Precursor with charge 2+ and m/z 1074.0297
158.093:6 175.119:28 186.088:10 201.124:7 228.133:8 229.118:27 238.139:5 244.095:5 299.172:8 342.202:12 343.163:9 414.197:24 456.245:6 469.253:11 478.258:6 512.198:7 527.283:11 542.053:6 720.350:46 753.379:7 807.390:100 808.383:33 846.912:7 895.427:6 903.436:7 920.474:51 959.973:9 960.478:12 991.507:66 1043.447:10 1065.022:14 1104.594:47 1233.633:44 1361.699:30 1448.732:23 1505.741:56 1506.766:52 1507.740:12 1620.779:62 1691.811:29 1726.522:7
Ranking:
1) IDINADGSQELALSGGHFFR, 0.99
Formula: C94H143N27O31; Calculated mass: 2146.0443 Da; Precursor mass error: +0.2 ppm; Bond coverage: 15 of 19; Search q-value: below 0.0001; Protein match: MSP domain-containing protein (Pden_0028, A1AY01); Position in protein: 109-128; Organism: Paracoccus denitrificans; Observed mass: 2146.045 Da
Ion assignments: 158.093: y1-NH3; 175.119: y1; 186.088: int. NA; 201.124: a2; 228.133: int. IN; 229.118: b2; 244.095: int. ADG; 299.172: int. INA; 342.202: b3; 343.163: int. DIN; 414.197: int. DINA; 456.245: b4; 469.253: y3; 527.283: b5; 720.350: y6; 753.379: y14 2+; 807.390: y7; 903.436: y17 2+; 920.474: y8; 959.973: y18 2+; 960.478: y18 2+ isotope; 991.507: y9; 1065.022: p-H2O 2+; 1104.594: y10; 1233.633: y11; 1361.699: y12; 1448.732: y13; 1505.741: y14; 1620.779: y15; 1691.811: y16

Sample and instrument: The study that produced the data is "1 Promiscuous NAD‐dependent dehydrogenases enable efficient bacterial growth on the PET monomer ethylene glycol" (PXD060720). The origin of the sample is Paracoccus denitrificans SD1. Experimental condition: material: cells. The peptides come from proteins digested with trypsin. Recorded with HCD fragmentation (instrument: Orbitrap Exploris 480).